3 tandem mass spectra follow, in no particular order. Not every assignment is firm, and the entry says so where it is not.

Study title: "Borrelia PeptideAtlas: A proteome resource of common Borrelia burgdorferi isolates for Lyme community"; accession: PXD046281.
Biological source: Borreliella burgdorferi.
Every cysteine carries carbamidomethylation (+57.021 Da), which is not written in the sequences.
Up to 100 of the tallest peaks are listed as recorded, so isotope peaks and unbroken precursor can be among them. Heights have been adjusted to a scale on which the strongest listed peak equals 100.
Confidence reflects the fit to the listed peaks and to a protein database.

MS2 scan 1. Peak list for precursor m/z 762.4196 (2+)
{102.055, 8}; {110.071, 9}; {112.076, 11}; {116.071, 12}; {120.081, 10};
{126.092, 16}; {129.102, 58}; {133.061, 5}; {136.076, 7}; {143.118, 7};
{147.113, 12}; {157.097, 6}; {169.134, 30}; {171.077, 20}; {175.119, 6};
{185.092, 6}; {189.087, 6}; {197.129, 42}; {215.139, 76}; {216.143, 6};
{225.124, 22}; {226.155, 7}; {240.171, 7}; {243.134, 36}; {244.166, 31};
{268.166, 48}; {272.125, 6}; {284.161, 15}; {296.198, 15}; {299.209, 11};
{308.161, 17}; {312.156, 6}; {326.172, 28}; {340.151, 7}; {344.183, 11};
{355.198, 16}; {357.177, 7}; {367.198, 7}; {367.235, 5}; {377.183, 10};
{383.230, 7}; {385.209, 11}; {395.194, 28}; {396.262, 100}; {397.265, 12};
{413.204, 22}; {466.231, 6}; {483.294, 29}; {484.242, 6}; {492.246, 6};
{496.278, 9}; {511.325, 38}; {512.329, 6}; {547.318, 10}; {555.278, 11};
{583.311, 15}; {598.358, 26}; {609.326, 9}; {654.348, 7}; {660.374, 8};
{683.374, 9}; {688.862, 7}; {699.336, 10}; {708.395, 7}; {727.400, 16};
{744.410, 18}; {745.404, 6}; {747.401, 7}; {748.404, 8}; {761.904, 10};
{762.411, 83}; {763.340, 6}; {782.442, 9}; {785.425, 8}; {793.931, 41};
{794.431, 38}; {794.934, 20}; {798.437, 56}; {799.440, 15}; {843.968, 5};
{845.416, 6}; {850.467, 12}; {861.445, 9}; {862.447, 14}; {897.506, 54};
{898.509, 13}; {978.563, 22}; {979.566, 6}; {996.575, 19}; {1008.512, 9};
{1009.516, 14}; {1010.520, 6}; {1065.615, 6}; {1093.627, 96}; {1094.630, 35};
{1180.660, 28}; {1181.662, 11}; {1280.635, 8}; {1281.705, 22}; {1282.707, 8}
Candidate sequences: no peptide assigned

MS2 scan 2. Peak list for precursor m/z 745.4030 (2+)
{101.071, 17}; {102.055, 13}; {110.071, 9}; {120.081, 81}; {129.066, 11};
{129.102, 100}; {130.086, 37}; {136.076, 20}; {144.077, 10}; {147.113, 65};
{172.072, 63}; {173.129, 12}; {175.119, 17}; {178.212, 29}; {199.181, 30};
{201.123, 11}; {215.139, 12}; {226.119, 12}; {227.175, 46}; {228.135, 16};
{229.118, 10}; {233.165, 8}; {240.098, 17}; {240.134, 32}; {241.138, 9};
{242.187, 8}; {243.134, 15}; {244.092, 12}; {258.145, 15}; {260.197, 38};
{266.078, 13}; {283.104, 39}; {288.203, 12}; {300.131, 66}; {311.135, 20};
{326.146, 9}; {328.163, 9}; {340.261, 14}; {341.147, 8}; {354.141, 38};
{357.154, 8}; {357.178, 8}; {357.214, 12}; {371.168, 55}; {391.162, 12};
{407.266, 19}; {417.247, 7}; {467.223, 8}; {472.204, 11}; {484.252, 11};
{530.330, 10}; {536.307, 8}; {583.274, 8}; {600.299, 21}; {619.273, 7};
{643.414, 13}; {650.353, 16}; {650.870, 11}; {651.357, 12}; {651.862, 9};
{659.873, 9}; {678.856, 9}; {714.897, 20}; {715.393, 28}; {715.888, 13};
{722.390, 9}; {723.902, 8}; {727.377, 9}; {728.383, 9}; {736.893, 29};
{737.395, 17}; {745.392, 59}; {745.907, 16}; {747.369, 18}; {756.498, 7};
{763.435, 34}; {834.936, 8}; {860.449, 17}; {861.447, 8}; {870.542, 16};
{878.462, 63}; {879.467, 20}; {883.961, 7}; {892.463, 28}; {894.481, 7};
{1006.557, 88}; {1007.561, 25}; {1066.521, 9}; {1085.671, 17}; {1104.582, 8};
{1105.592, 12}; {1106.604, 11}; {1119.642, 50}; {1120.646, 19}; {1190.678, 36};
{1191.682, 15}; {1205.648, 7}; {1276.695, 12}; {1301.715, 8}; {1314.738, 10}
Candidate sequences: {"[+42.0106]-Q[+0.9840]QAIKDLNEFLK": 0.90}
PTMs: acetylation on the N-terminus and deamidation on Q1
Peaks accounted for:
  101.071 Q immonium
  102.055 E immonium
  120.081 F immonium
  129.102 y1-H2O+
  130.086 y1-NH3+
  147.113 y1+
  201.123 int. DL-CO
  228.135 int. LN
  229.118 int. DL
  242.187 y2-H2O+
  244.092 int. NE
  260.197 y2+
  357.178 int. LNE
  357.214 int. IKD
  391.162 int. NEF
  407.266 y3+
  472.204 int. DLNE
  536.307 y4+
  650.353 y5+
  650.870 y11-H2O++
  651.357 y5+ isotope
  659.873 y11++
  736.893 p-NH3++
  737.395 p-NH3++ isotope
  745.392 p++
  763.435 y6+
  860.449 y7-H2O+
  861.447 y7-H2O+ isotope
  878.462 y7+
  879.467 y7+ isotope
  1006.557 y8+
  1007.561 y8+ isotope
  1119.642 y9+
  1120.646 y9+ isotope
  1190.678 y10+
  1191.682 y10+ isotope
  1301.715 y11-NH3+

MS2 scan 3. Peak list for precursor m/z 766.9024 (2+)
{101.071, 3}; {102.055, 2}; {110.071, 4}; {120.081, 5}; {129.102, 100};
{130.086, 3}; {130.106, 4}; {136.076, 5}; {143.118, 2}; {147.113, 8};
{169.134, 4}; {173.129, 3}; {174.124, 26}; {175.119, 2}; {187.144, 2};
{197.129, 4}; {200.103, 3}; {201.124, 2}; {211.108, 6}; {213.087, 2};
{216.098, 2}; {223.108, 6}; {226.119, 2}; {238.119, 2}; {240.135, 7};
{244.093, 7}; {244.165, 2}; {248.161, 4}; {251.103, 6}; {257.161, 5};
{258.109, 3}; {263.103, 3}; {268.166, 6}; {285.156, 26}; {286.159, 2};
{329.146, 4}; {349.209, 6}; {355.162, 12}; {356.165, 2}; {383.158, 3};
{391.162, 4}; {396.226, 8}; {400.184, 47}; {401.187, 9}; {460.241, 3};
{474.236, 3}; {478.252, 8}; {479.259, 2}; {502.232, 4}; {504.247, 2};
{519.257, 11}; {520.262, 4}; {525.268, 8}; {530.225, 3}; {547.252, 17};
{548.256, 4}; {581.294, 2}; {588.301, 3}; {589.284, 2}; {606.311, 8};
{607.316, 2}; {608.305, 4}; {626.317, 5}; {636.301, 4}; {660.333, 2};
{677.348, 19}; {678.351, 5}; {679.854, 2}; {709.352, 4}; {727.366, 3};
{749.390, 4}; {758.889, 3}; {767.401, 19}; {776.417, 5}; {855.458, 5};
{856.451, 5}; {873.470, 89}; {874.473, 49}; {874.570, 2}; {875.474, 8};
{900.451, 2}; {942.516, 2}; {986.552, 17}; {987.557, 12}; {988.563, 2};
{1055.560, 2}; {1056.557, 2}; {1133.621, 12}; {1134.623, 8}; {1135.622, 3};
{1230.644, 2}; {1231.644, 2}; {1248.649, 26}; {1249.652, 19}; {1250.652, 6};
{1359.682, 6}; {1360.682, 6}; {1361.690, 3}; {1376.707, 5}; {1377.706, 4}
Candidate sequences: none found